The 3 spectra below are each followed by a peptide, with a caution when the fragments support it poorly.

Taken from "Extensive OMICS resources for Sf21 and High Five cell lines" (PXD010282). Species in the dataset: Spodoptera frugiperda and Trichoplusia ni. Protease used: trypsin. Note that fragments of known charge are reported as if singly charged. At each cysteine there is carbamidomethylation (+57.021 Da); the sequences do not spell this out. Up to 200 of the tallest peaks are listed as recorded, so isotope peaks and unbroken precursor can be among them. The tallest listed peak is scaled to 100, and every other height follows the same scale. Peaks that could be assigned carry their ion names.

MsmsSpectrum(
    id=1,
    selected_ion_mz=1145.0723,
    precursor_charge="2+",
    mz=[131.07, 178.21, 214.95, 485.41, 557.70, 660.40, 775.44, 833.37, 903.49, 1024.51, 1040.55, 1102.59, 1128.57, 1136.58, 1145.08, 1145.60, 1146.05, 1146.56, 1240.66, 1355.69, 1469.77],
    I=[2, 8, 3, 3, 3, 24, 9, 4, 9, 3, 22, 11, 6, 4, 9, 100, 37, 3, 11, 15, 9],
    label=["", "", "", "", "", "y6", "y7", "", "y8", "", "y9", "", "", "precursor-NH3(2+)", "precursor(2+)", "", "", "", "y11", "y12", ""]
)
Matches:
#1 IETNDTFLDSIHQN[+0.9840]AITSIR | good, 90%
Modifications: deamidation on N14
Matched intensity: 35%
Measured neutral mass: 2288.130 Da

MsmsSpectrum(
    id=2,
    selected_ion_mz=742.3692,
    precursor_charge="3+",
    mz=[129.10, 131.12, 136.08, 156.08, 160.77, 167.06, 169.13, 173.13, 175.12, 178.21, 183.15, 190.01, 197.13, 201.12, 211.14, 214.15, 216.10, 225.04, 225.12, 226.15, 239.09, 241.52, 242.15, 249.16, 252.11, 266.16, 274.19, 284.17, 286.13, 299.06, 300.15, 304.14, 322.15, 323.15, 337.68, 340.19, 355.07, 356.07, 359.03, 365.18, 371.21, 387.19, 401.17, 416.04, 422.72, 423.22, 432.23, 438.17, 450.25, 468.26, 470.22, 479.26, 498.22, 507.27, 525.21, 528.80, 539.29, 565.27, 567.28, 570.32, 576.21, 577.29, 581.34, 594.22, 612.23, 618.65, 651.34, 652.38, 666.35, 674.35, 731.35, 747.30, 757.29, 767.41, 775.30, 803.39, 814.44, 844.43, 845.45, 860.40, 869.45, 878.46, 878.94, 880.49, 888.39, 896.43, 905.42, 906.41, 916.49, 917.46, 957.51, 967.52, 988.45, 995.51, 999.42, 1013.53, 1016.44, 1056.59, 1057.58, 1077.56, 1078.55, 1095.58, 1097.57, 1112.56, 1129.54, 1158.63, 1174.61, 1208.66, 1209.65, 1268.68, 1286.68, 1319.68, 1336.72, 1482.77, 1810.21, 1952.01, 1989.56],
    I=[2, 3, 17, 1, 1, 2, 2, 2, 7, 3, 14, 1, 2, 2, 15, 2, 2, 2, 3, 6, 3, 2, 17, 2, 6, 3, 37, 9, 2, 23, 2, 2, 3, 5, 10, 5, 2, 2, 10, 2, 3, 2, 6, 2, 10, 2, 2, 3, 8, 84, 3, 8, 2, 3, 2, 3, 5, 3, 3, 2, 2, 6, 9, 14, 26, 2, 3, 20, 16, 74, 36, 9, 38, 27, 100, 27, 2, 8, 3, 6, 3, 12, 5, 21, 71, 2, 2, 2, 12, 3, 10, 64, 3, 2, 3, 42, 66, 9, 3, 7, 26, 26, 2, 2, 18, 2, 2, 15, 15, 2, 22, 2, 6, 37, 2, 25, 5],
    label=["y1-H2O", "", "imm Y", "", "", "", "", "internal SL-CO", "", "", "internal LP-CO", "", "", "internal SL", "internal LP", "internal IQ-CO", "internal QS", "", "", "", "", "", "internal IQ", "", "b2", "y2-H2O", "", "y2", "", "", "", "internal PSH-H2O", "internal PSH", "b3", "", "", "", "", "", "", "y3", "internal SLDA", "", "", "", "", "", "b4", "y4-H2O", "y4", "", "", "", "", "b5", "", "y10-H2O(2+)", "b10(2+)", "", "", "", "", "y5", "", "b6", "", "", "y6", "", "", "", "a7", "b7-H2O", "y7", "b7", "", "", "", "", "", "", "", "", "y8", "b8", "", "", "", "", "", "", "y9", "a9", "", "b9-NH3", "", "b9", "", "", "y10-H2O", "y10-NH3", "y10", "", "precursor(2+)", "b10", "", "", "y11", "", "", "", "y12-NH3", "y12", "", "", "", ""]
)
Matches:
#1 HNADSSYIQLQSLDALPSHK picked at isotope +1 | firm, 99%
Modifications: none
Matched intensity: 56%
Protein match: Cytokine receptor (LOC113492128, A0A7E5VAE2)
Measured neutral mass: 2224.086 Da (M+1 peak)

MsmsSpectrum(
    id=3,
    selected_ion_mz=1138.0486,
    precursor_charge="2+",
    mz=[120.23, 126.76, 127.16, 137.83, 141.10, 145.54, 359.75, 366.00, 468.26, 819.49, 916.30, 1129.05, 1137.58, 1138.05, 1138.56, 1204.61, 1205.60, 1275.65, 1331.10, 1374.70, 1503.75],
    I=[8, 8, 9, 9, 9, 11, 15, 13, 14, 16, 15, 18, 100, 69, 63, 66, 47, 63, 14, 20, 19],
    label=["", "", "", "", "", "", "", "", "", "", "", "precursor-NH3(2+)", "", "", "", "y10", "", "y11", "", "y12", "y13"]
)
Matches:
#1 TPEGEKEEVAPTTFFSVYSR picked at isotope +1 | tentative, 60%
#2 none of these | tentative, 40%
Measured neutral mass: 2274.083 Da (M+1 peak)